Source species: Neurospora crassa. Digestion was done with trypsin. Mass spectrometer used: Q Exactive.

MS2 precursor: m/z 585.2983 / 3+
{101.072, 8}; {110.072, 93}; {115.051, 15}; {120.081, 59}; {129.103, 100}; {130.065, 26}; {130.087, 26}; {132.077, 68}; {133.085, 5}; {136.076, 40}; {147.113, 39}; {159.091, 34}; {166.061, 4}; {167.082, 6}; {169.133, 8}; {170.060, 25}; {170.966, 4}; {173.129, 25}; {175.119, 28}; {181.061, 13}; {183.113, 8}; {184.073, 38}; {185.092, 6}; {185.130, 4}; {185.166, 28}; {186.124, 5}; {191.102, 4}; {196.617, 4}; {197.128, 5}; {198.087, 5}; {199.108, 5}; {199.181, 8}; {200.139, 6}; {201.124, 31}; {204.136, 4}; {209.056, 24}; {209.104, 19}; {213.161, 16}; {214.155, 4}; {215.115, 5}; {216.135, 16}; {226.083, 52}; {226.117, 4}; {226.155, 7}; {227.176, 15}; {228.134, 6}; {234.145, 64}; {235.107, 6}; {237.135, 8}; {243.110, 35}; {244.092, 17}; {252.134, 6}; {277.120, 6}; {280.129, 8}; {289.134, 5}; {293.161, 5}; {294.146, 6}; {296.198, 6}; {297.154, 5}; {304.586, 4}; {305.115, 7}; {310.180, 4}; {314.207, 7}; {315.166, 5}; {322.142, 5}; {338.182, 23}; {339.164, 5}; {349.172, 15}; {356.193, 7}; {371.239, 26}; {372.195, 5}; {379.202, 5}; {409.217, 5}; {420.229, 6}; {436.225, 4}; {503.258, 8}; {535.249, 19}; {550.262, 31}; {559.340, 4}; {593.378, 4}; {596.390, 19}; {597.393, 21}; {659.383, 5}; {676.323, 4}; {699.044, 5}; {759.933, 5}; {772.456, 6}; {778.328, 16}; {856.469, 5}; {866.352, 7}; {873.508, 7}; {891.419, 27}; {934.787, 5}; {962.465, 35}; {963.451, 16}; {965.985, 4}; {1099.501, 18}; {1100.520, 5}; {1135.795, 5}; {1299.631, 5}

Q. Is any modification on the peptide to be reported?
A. No modification to report.

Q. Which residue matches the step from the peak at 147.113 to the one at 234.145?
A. The step is 87.032; serine (S) has residue mass 87.032 and matches it.

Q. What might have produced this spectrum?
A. NQLVTVHALNEWDSK - 99%

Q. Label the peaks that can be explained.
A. 147.113 (y1+), 234.145 (y2+), 349.172 (y3+), 535.249 (y4+), 778.328 (y6+), 891.419 (y7+), 962.465 (y8+), 550.262 (y9++), 1299.631 (y11+), 243.110 (b2+), 356.193 (b3+), 129.103 (y1-H2O+), 130.087 (y1-NH3+), 216.135 (y2-H2O+), 226.083 (b2-NH3+), 338.182 (b3-H2O+), 339.164 (b3-NH3+), 215.115 (a2+), 296.198 (LVT-H2O internal), 314.207 (LVT internal), 409.217 (TVHA internal), 101.072 (Imm-Q), 110.072 (Imm-H), 159.091 (Imm-W)

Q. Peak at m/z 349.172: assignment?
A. For m/z 349.172, the assignment is y3+: the last 3 residues (DSK), charge 1+.

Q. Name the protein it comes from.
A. Eukaryotic translation initiation factor 3 subunit D (NCU07380, Q7S2I2), residues 428 to 442.

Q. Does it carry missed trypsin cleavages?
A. Count: 0.

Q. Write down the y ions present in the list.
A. y1, y2, y3, y4, y6, y7, y8, y9 and y11.